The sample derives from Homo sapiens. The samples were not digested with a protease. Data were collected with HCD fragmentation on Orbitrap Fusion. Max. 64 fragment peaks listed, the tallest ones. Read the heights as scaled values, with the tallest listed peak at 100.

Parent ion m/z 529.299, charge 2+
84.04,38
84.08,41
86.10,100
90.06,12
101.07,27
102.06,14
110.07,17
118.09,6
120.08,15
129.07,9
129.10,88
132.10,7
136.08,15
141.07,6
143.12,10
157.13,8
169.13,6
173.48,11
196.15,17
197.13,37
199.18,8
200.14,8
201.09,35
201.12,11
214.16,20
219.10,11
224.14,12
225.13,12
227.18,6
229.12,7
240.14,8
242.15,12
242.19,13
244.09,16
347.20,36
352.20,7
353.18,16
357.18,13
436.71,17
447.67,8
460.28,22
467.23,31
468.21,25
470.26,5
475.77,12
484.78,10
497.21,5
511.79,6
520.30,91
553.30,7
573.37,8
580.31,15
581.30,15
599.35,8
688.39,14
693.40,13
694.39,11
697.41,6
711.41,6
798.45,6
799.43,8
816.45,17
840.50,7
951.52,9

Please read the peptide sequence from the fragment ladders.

The precursor sits at m/z 529.299 with charge 2+, so the neutral mass is 1056.583 Da.

y series | from C-terminus | start H2O + H+ (19.018):
y1 90.06: +71.04 = A
y2 219.10: +129.04 = E
y3 347.20: +128.10 = K
y4 460.28: +113.08 = L/I
y5 573.37: +113.09 = L/I
y6 688.39: +115.02 = D
y7 816.45: +128.06 = Q
Subtract the last y ion from the whole peptide (MH+): 241.14 = a gap (could be L/I + Q, in either order)

b series, reading in from the N-terminus, initial value a proton (1.007):
b2 242.15: +241.14 = a gap (could be L/I + Q, in either order)
b 711.41: +469.26 = an unassigned stretch
MH+ minus water minus the last b ion: 328.17 = an unassigned stretch

Sequence with mass gaps: (241.14 Da)QDLLKEA. Leu and Ile weigh the same, so both are written L.

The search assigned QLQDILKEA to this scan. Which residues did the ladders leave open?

QL accounts for the 241.14 gap (calc. 241.143).
The whole peptide comes to 1056.582 Da, against 1056.583 measured.

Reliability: 0.99
Fragment annotation: immonium L/I at 86.10, precursor-H2O^2 at 520.30, immonium K-NH3 at 84.08, immonium E-H2O at 84.04, y3 at 347.20, y2-H2O at 201.09, b4-H2O at 467.23, a1 at 101.07, b4-NH3 at 468.21, y4 at 460.28, a2 at 214.16, y7 at 816.45, b3-NH3 at 353.18, int. QD at 244.09, b5-H2O at 580.31, b5-NH3 at 581.30, y6 at 688.39, immonium E at 102.06, b6-H2O at 693.40, int. LK at 242.19, int. LQD at 357.18, b2 at 242.15, b2-NH3 at 225.13, b8-H2O^2 at 475.77, y1 at 90.06, b2-H2O at 224.14, y2 at 219.10, b6-NH3 at 694.39, int. DI-CO at 201.12, b8^2 at 484.78, b8-NH3 at 951.52, y7-NH3 at 799.43, y5 at 573.37, int. IL-CO at 199.18, int. DI at 229.12, b3-H2O at 352.20, b6 at 711.41, int. IL at 227.18, y7-H2O at 798.45, int. LQDI at 470.26